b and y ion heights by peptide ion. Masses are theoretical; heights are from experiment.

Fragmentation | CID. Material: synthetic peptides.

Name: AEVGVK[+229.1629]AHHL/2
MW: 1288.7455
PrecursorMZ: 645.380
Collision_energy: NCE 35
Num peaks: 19
269.161 190 y2+
300.155 20 b3+
357.177 20 b4+
406.220 80 y3+
417.761 50 y5++
442.774 20 b7++
456.245 20 b5+
477.257 50 y4+
495.806 150 y7++
511.303 90 b8++
545.340 400 y8++
579.833 999 b9++
609.861 60 y9++
813.503 110 b6+
834.515 100 y5+
884.540 120 b7+
990.605 50 y7+
1021.599 360 b8+
1089.673 10 y8+

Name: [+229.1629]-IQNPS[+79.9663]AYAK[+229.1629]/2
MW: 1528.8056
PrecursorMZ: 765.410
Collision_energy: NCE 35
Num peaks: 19
343.254 200 b1+
376.276 300 y1+
447.313 140 y2+
471.313 250 b2+
473.236 40 y6++
530.257 10 y7++
585.356 999 b3+
594.287 50 y8++
610.376 180 y3+
681.413 460 y4+
682.409 190 b4+
848.412 270 y5+
849.407 50 b5+
920.444 10 b6+
945.464 330 y6+
1059.507 50 y7+
1083.507 100 b7+
1154.544 120 b8+
1187.566 40 y8+

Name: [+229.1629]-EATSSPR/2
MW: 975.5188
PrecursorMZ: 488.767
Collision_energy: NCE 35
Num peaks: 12
175.119 310 y1+
223.622 70 y4++
272.172 160 y2+
274.145 40 y5++
359.213 649 b1+
430.250 300 b2+
446.236 290 y4+
531.298 310 b3+
547.283 250 y5+
618.330 989 b4+
705.362 999 b5+
802.414 200 b6+

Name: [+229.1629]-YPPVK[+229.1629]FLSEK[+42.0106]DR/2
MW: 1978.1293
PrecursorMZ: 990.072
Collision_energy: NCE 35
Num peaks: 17
393.234 140 b1+
460.251 30 y3+
652.413 10 b7++
676.326 40 y5+
686.407 20 b4+
745.432 40 y10++
789.410 20 y6+
793.959 999 y11++
903.016 130 b11++
936.479 40 y7+
1043.665 10 b5+
1293.736 20 y8+
1303.818 20 b7+
1489.858 40 y10+
1519.892 30 b9+
1586.910 260 y11+
1805.025 70 b11+

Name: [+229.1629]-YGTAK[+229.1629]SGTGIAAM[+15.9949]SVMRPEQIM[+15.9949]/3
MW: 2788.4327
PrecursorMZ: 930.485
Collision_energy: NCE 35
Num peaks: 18
612.853 166 b8++
633.291 166 y5+
641.364 333 b9++
697.906 832 b10++
733.424 999 b11++
768.943 666 b12++
783.378 166 y14++
789.392 166 y6+
842.461 333 b13++
885.977 166 b14++
1001.031 333 b16++
1079.082 832 b17++
1106.533 166 y9+
1224.699 166 b8+
1253.569 166 y10+
1256.159 166 b20++
1281.720 166 b9+
1312.701 333 b21++